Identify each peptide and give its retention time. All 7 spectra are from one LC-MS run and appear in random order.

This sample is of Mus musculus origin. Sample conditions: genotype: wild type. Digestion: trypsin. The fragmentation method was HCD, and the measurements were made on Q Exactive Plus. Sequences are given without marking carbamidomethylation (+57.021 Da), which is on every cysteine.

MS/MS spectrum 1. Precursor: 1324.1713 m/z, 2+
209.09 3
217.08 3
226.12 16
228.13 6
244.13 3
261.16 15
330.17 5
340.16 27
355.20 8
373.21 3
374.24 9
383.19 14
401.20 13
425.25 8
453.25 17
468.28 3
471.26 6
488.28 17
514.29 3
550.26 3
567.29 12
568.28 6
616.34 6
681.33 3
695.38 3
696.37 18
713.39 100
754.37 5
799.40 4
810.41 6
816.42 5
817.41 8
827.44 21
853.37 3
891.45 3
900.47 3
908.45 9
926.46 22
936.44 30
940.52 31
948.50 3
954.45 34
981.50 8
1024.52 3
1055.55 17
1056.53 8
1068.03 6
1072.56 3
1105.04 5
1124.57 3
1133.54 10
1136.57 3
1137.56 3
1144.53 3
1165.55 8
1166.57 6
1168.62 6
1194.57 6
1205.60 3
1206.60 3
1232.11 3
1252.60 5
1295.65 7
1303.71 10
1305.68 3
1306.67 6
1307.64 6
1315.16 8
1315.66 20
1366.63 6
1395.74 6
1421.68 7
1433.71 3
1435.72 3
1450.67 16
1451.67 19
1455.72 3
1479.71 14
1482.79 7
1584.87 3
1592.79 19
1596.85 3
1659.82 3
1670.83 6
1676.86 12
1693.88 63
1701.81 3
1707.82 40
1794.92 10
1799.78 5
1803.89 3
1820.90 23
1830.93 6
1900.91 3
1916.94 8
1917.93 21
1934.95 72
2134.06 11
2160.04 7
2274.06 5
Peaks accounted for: 217.08 internal SE, 226.12 internal PQ, 228.13 internal NL, 244.13 y2-NH3, 261.16 y2, 330.17 internal LSE, 340.16 internal NPQ, 373.21 a4, 374.24 y3, 383.19 b4-H2O, 401.20 b4, 453.25 internal LNPQ, 471.26 y4-NH3, 488.28 y4, 514.29 b5, 567.29 internal PQNIN, 616.34 y5, 696.37 y6-NH3, 713.39 y6, 810.41 y7-NH3, 827.44 y7, 926.46 a9, 936.44 b9-H2O, 940.52 y8, 954.45 b9, 1055.55 y9, 1137.56 b21++, 1165.55 b11, 1168.62 y10, 1232.11 y22++, 1252.60 b12, 1315.16 p-H2O++, 1315.66 p-NH3++, 1366.63 b13, 1395.74 y12, 1479.71 b14, 1482.79 y13, 1592.79 b15, 1596.85 y14, 1676.86 y15-NH3, 1693.88 y15, 1707.82 b16, 1803.89 b17-NH3, 1820.90 b17, 1830.93 y16, 1916.94 b18-H2O, 1917.93 b18-NH3, 1934.95 b18, 2134.06 y19, 2160.04 b20
Rank 1: ALSEISESHPNSNLLDLNPQNINK
Certainty: 0.99
RT (min): 110.8

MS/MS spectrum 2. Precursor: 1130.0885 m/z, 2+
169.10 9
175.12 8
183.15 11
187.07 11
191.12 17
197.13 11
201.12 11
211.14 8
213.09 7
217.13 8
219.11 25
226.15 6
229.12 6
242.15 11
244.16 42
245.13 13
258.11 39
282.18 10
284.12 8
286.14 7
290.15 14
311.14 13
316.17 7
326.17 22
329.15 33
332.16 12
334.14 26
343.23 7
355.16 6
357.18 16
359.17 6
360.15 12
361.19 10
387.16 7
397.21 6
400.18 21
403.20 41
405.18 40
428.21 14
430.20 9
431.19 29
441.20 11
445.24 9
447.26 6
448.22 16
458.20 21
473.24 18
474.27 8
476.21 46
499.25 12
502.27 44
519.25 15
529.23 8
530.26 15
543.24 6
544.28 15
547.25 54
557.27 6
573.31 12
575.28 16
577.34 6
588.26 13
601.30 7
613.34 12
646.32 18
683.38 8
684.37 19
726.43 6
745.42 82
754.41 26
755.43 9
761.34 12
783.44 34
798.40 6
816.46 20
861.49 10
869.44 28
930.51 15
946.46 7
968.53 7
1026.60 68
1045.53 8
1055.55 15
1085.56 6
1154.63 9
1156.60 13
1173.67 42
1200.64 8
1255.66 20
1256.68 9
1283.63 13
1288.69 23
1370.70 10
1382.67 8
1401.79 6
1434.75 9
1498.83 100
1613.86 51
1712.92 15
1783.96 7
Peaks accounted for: 169.10 internal AP, 183.15 internal PI-CO, 187.07 internal AD, 191.12 a2, 197.13 internal VP, 201.12 internal ID-CO, 211.14 internal PI, 213.09 internal DP, 217.13 internal FP-CO, 219.11 b2, 226.15 y2-H2O, 229.12 internal ID, 242.15 internal AAV, 244.16 y2, 245.13 internal FP, 258.11 internal ADA, 282.18 internal PLA, 286.14 internal AVD, 290.15 b3, 326.17 internal DPI, 329.15 internal ADAA, 332.16 internal PAY, 334.14 internal FAD, 343.23 y3, 357.18 internal DAAV, 360.15 internal DFP, 387.16 b4-H2O, 403.20 internal APAY, 405.18 b4, 441.20 internal DPID, 448.22 a5, 458.20 b5-H2O, 473.24 internal PIDF, 476.21 b5, 519.25 a6, 547.25 b6, 613.34 internal PLAPAY, 646.32 b7, 745.42 y7, 761.34 b8, 816.46 y8, 1026.60 y10, 1085.56 y21-H2O++, 1173.67 y11, 1288.69 y12, 1401.79 y13, 1498.83 y14, 1613.86 y15, 1712.92 y16, 1783.96 y17
Rank 1: AFADAAVDPIDFPLAPAYAVPK
Certainty: 0.99
RT (min): 156.0

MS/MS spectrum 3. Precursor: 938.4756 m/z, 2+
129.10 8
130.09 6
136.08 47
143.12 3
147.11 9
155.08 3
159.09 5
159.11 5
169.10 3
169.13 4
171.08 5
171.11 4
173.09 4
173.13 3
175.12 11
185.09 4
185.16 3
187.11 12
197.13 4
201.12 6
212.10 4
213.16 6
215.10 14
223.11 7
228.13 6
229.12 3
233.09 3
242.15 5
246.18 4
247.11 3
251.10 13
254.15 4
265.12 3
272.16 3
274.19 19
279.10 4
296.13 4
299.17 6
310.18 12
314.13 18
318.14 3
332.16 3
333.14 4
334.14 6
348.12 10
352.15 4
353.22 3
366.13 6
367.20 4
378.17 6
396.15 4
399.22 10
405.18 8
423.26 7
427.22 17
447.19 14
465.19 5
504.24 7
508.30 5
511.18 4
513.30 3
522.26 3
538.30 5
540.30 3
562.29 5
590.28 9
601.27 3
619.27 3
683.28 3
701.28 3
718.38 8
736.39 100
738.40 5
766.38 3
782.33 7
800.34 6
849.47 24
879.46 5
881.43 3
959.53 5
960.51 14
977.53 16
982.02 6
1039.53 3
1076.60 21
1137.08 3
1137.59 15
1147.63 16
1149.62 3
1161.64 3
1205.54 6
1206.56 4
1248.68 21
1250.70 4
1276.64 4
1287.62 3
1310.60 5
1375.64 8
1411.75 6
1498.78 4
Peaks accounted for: 129.10 y1-H2O, 130.09 y1-NH3, 136.08 imm. Y, 143.12 internal AV-CO, 147.11 y1, 155.08 internal TA-H2O, 171.11 internal AV, 173.09 internal TA, 187.11 a2, 201.12 internal DI-CO, 215.10 b2, 223.11 internal YS-CO, 228.13 internal VQ, 229.12 internal DI, 233.09 internal YS-H2O, 242.15 internal QI, 247.11 internal YT-H2O, 251.10 internal YS, 254.15 internal TAV-H2O, 265.12 internal YT, 272.16 internal TAV, 279.10 internal N(+0.98)Y, 296.13 internal PTD-H2O, 299.17 internal AVQ, 310.18 y2, 314.13 internal PTD, 334.14 internal SYT-H2O, 348.12 internal N(+0.98)YS-H2O, 352.15 internal SYT, 366.13 internal N(+0.98)YS, 378.17 b3, 423.26 y3, 427.22 internal IPTD, 447.19 b4-H2O, 465.19 b4, 590.28 internal PTDIY, 718.38 y6-H2O, 736.39 y6, 782.33 b7-H2O, 800.34 b7, 849.47 y7, 959.53 y8-H2O, 960.51 y8-NH3, 977.53 y8, 1076.60 y9, 1147.63 y10, 1248.68 y11, 1411.75 y12, 1498.78 y13
Rank 1: VN(+0.98)YSYTAVQIPTDIYK
Certainty: 0.98
RT (min): 121.8

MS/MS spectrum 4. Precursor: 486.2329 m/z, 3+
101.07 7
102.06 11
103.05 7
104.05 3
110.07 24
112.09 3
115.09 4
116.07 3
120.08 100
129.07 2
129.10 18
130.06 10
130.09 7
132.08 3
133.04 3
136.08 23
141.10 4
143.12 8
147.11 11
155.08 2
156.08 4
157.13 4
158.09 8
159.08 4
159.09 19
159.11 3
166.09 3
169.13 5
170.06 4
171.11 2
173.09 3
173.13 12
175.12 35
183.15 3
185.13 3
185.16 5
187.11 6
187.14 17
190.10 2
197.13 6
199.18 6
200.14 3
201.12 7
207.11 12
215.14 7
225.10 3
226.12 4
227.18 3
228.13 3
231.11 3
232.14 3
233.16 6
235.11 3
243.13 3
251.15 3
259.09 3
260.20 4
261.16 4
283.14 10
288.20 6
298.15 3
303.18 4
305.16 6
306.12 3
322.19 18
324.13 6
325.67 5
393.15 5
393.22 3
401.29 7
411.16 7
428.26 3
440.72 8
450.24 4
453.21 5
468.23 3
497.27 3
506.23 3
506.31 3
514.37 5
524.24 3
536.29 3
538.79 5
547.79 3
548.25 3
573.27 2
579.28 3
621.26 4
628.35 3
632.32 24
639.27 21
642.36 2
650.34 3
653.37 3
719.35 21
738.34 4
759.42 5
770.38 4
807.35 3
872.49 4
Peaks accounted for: 110.07 imm. H, 112.09 imm. R-NH3, 120.08 imm. F, 136.08 imm. Y, 158.09 y1-NH3, 159.08 a2, 159.11 internal VS-CO, 173.13 internal SL-CO, 175.12 y1, 187.11 internal VS, 201.12 internal SL, 207.11 internal SF-CO, 225.10 internal HS, 235.11 internal SF, 305.16 y2-NH3, 306.12 b3-H2O, 322.19 y2, 324.13 b3, 393.15 b4-H2O, 411.16 b4, 453.21 internal N(+0.98)HSL, 468.23 y3-NH3, 506.23 b5-H2O, 524.24 b5, 621.26 b6-H2O, 632.32 y4, 639.27 b6, 719.35 y5, 738.34 b7, 807.35 b8-H2O
Rank 1: AN(+0.98)HSLDVSFYFR
Certainty: 0.95
RT (min): 112.1

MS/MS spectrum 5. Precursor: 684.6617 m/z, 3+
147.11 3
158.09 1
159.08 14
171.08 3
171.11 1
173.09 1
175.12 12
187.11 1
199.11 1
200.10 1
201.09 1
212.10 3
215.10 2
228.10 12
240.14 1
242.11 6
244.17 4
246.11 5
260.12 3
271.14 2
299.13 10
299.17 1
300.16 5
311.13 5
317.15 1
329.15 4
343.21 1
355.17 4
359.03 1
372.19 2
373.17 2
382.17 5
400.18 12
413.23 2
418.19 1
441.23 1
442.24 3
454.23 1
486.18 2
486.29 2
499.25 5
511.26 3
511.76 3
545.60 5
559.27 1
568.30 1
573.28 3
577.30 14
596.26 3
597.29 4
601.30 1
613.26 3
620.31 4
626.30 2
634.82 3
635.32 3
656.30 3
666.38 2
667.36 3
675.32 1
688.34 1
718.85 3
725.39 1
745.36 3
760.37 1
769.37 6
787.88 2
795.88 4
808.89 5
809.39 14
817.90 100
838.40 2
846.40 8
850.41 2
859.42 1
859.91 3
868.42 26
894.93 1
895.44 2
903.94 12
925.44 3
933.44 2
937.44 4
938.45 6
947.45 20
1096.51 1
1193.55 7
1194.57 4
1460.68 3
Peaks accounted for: 158.09 y1-NH3, 159.08 b2, 171.11 internal TP-CO, 173.09 internal AT, 175.12 y1, 199.11 internal TP, 228.10 b3-H2O, 242.11 internal SAT-H2O, 246.11 b3, 260.12 internal SAT, 299.13 b4-H2O, 300.16 internal TPT, 317.15 b4, 400.18 b5-H2O, 418.19 b5, 442.24 internal PTSR, 601.30 y5, 675.32 y12++, 688.34 y6, 718.85 y13++, 745.36 y7, 760.37 y14-H2O++, 769.37 y14++, 808.89 y15-H2O++, 809.39 y15-NH3++, 817.90 y15++, 846.40 y8, 859.42 b9, 859.91 y16-NH3++, 868.42 y16++, 894.93 y17-H2O++, 895.44 y17-H2O++ isotope, 903.94 y17++, 933.44 y9, 938.45 y18-H2O++, 947.45 y18++, 1096.51 y10, 1193.55 y11
Rank 1: SASATPTSRPYSTGSTSTHR
Certainty: 0.99
RT (min): 30.9

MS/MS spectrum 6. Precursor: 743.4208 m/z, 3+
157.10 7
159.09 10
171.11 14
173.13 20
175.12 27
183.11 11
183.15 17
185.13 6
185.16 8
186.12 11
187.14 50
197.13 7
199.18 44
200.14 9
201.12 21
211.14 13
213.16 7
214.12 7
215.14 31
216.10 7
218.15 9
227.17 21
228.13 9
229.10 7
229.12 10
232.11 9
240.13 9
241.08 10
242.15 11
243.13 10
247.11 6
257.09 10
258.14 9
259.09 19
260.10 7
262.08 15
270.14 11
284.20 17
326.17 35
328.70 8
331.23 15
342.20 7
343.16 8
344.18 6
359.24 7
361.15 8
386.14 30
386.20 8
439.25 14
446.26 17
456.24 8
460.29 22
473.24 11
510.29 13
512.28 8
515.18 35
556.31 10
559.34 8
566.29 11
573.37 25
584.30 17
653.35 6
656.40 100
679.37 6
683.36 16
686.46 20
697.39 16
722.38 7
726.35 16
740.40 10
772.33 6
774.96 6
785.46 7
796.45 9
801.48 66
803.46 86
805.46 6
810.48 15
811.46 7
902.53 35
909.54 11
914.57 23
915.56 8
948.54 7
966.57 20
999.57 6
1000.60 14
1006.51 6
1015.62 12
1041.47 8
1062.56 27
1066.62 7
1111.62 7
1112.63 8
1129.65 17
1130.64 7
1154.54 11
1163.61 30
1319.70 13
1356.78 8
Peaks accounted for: 199.18 a2, 200.14 y2-H2O, 201.12 y2-NH3, 218.15 y2, 227.17 b2, 228.13 internal GGI, 240.13 internal GVT-H2O, 242.15 internal GIA, 258.14 internal GVT, 326.17 internal PID, 328.70 y6++, 331.23 y3, 342.20 b3, 343.16 internal IN(+0.98)GG, 361.15 internal VTC, 439.25 internal PIDL, 446.26 y4, 456.24 b5, 473.24 internal FPID, 510.29 internal PIDLA, 559.34 y5, 656.40 y6, 679.37 b8-H2O, 697.39 b8, 785.46 y7-H2O, 803.46 y7, 810.48 b9, 902.53 y8, 909.54 b10, 966.57 b11, 1062.56 y9, 1163.61 y10, 1319.70 y12
Rank 1: LIN(+0.98)GGIAGLVGVTCVFPIDLAK
Certainty: 0.98
RT (min): 163.7

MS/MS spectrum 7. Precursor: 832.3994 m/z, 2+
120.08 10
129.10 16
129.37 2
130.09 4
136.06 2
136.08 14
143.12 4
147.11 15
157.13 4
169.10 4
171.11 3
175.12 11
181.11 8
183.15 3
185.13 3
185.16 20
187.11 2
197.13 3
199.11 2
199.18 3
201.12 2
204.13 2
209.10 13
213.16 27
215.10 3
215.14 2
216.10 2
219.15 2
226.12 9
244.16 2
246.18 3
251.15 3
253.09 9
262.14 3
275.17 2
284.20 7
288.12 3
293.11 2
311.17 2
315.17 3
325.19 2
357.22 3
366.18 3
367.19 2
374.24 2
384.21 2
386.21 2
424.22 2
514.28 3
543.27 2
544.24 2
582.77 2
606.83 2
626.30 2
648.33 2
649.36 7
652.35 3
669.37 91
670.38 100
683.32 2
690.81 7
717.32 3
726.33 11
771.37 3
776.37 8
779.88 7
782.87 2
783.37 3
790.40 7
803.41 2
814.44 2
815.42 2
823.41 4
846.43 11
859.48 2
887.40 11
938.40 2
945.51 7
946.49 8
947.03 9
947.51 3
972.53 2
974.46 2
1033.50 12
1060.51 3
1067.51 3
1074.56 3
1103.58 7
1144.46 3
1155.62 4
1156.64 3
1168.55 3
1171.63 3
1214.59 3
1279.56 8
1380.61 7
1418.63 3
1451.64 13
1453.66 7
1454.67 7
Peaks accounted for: 120.08 imm. F, 129.10 y1-H2O, 130.09 y1-NH3, 147.11 y1, 185.16 a2, 213.16 b2, 246.18 y2, 284.20 b3, 288.12 internal ATD, 357.22 y3-NH3, 374.24 y3, 582.77 y9++, 649.36 y5, 690.81 y11++, 717.32 y12-H2O++, 726.33 y12++, 782.87 y13++, 783.37 y13++ isotope, 823.41 p-H2O++, 1033.50 y8, 1279.56 y10, 1380.61 y11, 1418.63 b12, 1451.64 y12
Rank 1: VLATDMSCHFQQVK
Certainty: 0.99
RT (min): 73.2